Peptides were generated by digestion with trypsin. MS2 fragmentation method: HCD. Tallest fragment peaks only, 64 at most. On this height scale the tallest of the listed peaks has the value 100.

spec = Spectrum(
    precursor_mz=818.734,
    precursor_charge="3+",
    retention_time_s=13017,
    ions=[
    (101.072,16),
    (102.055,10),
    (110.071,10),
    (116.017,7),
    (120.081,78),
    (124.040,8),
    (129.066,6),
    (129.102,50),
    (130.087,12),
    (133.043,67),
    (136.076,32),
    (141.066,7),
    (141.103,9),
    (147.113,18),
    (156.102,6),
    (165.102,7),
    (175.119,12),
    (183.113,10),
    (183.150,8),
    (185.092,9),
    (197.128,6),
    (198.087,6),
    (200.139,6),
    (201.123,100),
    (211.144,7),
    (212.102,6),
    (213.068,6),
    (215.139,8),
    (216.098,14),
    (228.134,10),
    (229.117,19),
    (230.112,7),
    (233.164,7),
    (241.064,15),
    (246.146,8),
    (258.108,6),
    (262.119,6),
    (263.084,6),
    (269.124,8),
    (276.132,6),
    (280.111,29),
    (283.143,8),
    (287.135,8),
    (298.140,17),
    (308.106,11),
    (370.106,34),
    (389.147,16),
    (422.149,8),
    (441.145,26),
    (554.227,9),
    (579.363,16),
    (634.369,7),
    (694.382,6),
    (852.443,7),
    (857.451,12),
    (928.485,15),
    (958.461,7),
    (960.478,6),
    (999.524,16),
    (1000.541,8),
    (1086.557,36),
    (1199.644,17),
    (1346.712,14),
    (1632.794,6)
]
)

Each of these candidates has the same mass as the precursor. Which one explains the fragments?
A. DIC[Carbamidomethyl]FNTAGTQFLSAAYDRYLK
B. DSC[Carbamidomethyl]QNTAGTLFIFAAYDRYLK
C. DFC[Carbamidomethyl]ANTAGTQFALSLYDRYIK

DIC[Carbamidomethyl]FNTAGTQFLSAAYDRYLK, option A. Matched b and y ions by option: 12 for A, 6 for B and 4 for C.

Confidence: confident
Peak annotations:
y1	147.113
y4	579.363
y5	694.382
y6	857.451
y7	928.485
y8	999.524
y9	1086.557
y10	1199.644
y11	1346.712
y15++	852.443
b2	229.117
b3	389.147
y1-H2O	129.102
y1-NH3	130.087
a2	201.123
int AG	129.066
int NT-H2O	198.087
int TQ-H2O	212.102
int NT	216.098
int TQ	230.112
int FN	262.119
int NTA-H2O	269.124
int QF	276.132
int C[Carbamidomethyl]F-CO	280.111
int NTA	287.135
int C[Carbamidomethyl]F	308.106
int C[Carbamidomethyl]FN	422.149
imm(Q)	101.072
imm(F)	120.081
imm(C(cam))	133.043
imm(Y)	136.076